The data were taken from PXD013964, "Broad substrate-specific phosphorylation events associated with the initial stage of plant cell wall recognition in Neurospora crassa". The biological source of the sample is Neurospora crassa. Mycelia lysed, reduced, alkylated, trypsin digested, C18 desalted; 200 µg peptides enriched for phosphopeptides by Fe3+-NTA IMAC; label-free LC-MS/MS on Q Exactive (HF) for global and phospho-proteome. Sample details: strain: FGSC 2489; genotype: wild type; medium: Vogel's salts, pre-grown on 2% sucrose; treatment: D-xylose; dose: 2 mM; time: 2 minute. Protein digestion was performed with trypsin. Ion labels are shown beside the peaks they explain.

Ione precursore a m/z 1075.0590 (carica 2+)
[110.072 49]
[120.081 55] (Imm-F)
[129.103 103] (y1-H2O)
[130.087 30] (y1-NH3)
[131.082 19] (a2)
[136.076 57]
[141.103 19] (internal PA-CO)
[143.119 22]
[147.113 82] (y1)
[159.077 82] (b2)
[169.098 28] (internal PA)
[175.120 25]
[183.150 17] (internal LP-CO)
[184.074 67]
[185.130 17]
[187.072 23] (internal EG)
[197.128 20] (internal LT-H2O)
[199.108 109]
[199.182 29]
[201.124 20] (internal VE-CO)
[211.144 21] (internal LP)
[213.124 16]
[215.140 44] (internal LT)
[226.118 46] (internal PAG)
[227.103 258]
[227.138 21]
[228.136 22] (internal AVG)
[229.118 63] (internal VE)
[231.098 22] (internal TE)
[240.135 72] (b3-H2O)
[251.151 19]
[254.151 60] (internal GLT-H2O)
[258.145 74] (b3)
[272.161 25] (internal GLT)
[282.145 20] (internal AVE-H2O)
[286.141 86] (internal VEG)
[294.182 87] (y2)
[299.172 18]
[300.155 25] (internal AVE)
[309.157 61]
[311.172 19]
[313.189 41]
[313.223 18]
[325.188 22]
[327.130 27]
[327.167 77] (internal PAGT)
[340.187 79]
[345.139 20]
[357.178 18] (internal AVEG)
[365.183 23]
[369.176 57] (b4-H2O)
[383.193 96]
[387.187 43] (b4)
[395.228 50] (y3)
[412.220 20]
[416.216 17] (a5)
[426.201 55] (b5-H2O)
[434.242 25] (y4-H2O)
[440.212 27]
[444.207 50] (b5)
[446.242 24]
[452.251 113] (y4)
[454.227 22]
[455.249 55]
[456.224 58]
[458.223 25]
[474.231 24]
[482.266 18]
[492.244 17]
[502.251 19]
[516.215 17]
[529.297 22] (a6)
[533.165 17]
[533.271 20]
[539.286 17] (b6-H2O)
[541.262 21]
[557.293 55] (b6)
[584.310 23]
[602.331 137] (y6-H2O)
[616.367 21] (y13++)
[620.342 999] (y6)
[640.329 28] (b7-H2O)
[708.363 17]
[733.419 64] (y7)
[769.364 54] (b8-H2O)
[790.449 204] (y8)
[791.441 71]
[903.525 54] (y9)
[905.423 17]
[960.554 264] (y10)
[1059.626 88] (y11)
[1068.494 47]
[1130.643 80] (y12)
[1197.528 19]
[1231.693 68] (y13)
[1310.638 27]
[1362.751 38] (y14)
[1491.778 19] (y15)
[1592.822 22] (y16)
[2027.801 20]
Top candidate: SAVEGLTEMTAVGLGLPAGTFK - very high, 99%
Mods: none; Chemical formula: C95H157N23O31S; Monoisotopic mass: 2148.1137 Da; Error: -4.7 ppm; Explained intensity: 69%; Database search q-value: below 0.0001; Source protein: Isopenicillin N synthase-like Fe(2+) 2OG dioxygenase domain-containing protein (NCU07539, Q7S309)